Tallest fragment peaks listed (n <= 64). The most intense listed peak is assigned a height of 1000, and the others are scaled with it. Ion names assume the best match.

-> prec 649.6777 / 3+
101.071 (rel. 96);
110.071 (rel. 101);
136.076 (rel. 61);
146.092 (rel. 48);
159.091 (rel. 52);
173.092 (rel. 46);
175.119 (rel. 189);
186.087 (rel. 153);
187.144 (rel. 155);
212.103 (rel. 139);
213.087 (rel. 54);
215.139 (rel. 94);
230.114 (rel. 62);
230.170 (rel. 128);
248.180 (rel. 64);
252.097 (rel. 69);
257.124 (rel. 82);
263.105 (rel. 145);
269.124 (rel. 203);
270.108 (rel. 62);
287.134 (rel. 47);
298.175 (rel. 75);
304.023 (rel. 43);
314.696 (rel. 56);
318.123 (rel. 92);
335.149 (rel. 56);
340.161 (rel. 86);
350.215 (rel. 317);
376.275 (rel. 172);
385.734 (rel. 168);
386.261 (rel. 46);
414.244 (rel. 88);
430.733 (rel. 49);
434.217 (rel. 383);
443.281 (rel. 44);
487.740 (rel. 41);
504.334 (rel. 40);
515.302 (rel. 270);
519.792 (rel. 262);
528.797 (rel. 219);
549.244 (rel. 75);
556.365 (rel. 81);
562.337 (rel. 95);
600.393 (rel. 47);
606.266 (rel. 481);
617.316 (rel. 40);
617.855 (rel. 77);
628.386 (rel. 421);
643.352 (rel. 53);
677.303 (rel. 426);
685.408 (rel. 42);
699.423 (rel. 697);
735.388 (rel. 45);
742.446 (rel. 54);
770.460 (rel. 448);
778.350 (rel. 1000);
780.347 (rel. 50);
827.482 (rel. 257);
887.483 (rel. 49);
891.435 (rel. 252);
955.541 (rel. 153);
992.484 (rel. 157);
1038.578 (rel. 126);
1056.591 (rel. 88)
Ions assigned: y1 +R 175.12, y2 +C[Carbamidomethyl] 335.15, y3 +V 434.22, y4 +D 549.24, y5 +G 606.27, y6 +A 677.30, y7 +T 778.35, y8 +I 891.44, y9 +T 992.48, b2 +[TMT6plex]-GV 386.26, b3 +E 515.30, b4 +I 628.39, b5 +A 699.42, b6 +A 770.46, b7 +G 827.48, b8 +Q 955.54, b9 +T 1056.59, y2-NH3 318.12, y9-H2O^2+ 487.74, b9-H2O 1038.58, a4 600.39, int(TA) 173.09, int(GQ) 186.09, int(TI-CO) 187.14, int(QT-H2O) 212.10, int(TI) 215.14, int(QT) 230.11, int(AGQ) 257.12, int(GQT-H2O) 269.12, int(GQT) 287.13, imm. Q 101.07, tag ion 230.17
Match: [TMT6plex]-GVEIAAGQTITAGDVC[Carbamidomethyl]R (confidence 99%)
Matched intensity: 71% | Cleavages seen: 15 of 16 | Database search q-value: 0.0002 | Protein: Trehalose-binding protein (E8L03_06380, A0ABX6NEU7) | Taxon: Oceanidesulfovibrio marinus | Neutral mass: 1946.011 Da | Residues whose order the peaks leave open: G1-V2

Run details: The material is from Oceanidesulfovibrio marinus. Sample conditions: run type: fraction series; strain: CS1; material: cells. Digestion was done with trypsin. Spectra were acquired by HCD fragmentation; the instrument was Q Exactive Plus.